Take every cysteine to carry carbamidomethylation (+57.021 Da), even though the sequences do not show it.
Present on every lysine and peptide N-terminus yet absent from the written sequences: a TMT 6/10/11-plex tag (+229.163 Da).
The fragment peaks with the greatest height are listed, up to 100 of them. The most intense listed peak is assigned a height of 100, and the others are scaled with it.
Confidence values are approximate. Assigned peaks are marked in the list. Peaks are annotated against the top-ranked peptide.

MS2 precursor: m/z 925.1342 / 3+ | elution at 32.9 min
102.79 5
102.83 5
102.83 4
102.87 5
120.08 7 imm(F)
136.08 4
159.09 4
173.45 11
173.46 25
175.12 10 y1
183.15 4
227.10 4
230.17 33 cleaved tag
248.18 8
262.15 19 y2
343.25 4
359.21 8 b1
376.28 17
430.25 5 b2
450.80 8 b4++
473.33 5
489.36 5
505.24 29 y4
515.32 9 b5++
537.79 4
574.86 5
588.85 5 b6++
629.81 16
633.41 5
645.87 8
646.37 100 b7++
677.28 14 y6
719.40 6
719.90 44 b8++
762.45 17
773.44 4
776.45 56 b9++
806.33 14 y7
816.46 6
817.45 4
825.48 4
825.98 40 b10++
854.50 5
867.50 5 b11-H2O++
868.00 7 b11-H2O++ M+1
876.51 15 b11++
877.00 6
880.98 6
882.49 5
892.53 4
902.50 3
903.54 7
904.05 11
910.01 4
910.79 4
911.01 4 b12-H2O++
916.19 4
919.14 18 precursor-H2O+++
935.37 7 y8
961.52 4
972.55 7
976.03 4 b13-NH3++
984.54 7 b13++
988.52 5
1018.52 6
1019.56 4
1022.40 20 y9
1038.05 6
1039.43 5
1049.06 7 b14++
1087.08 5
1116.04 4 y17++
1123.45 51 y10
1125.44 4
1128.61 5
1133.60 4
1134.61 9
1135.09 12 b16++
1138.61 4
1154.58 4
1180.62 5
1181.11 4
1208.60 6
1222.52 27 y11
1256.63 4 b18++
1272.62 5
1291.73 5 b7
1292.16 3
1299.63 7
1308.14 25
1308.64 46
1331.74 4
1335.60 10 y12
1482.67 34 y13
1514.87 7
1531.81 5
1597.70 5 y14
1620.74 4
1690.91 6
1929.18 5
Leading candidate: EALKEFDFLVTSEEGDNESR
Assignment confidence: almost certain
Modifications: only the fixed ones
Formula: C115[13C]8H191N27[15N]2O43
Monoisotopic mass: 2772.3860 Da
Matched intensity: 59%
Bond coverage: 17 of 19
Taxon: Homo sapiens
Observed mass: 2772.381 Da

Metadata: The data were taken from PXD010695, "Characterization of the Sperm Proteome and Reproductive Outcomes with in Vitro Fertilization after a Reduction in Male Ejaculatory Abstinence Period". Sampled organism(s): Homo sapiens. Experimental condition: material: sperm from semen; clinical group: normal. Enzyme: trypsin. Spectra were acquired by HCD fragmentation; the instrument was Orbitrap Fusion.